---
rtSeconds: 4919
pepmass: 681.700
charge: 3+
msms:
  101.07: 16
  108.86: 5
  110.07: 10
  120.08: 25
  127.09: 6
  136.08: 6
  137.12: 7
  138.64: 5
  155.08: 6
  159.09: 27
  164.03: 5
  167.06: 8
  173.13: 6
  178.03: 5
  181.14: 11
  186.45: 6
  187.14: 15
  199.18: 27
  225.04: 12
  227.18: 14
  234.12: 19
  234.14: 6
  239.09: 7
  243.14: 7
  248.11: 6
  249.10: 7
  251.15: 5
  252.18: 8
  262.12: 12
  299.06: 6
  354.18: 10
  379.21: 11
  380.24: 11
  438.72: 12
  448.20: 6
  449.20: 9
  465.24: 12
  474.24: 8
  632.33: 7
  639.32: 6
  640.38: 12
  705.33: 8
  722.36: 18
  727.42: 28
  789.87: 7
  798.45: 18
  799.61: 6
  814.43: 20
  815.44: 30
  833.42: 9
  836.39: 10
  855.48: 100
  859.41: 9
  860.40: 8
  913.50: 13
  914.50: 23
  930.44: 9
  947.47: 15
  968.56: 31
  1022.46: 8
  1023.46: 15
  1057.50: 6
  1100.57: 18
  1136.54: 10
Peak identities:
m/z 101.07: a1
m/z 110.07: imm(H)
m/z 120.08: imm(F)
m/z 127.09: GP-CO internal
m/z 155.08: GP internal
m/z 181.14: y1
m/z 248.11: b2-H2O
m/z 249.10: b2-NH3
m/z 251.15: HL internal
m/z 252.18: y2
m/z 354.18: PGAQ internal
m/z 379.21: b3
m/z 380.24: y3
m/z 438.72: b10^2
m/z 465.24: b11-H2O^2
m/z 474.24: b11^2
m/z 640.38: y5
m/z 705.33: b8-NH3
m/z 722.36: b8
m/z 727.42: y6
m/z 798.45: y7
m/z 855.48: y8
m/z 859.41: b10-NH3
m/z 930.44: b11-NH3
m/z 947.47: b11
m/z 968.56: y9
m/z 1057.50: b12-H2O
Best match: QHLGATGGPGAQLGASFLQAR[+6.0201] 99%
Formula: C82[13C]6H141N29O27
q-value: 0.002
Protein: Ceroid-lipofuscinosis neuronal protein 6 (CLN6, Q9NWW5)
Precursor neutral mass: 2042.078 Da

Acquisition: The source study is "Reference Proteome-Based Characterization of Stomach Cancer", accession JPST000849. In terms of species, the sample is from Homo sapiens. Quantitative proteomic characterization of stomach (gastric) cancer cell lines using a SILAC-labelled reference proteome as an internal standard. Several gastric cancer cell lines (SNU-1, SNU-5, SNU-16, MKN-45, MKN-74) were analysed with replicates and peptide fractionation. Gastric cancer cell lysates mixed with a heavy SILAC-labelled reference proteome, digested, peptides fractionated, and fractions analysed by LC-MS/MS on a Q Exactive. Sample details: strain: SNU-1; material: cells; health: stomach cancer; fraction: fraction 7. Proteolysis was carried out with trypsin. Spectra were recorded on Q Exactive using HCD fragmentation.